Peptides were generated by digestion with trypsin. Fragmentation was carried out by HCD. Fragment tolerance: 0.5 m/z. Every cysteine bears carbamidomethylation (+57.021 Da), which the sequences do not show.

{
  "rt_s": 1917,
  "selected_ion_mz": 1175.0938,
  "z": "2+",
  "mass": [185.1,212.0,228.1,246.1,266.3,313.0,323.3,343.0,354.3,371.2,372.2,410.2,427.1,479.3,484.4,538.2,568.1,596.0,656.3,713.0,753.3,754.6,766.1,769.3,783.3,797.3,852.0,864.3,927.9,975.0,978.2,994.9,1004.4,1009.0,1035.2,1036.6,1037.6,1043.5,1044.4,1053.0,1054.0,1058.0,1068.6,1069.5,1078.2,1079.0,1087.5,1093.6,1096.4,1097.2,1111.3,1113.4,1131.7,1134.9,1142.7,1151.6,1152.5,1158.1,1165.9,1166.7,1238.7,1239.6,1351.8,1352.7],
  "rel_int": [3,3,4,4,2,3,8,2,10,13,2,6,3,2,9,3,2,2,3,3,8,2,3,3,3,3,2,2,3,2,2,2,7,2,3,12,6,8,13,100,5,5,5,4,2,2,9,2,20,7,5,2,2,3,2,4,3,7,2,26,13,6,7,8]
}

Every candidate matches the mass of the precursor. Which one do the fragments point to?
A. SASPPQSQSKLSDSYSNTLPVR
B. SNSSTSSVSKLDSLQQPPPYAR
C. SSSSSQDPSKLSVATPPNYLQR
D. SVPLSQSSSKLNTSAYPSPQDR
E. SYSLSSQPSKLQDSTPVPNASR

SASPPQSQSKLSDSYSNTLPVR, listed as A.

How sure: confident, 99%
Fragment assignments: 1053.0 [y19++], 1096.4 [y20++], 371.2 [y3], 1238.7 [y11], 1036.6 [y9], 354.3 [y3-NH3], 484.4 [y4], 1043.5 [y19-H2O++], 1351.8 [y12], 1239.6 [y11 isotope], 1037.6 [y9 isotope], 228.1 [b3-H2O], 246.1 [b3], 1151.6 [y10], 783.3 [b8], 1152.5 [y10 isotope], 1093.6 [b11-H2O], 1131.7 [y21++], 372.2 [y3 isotope]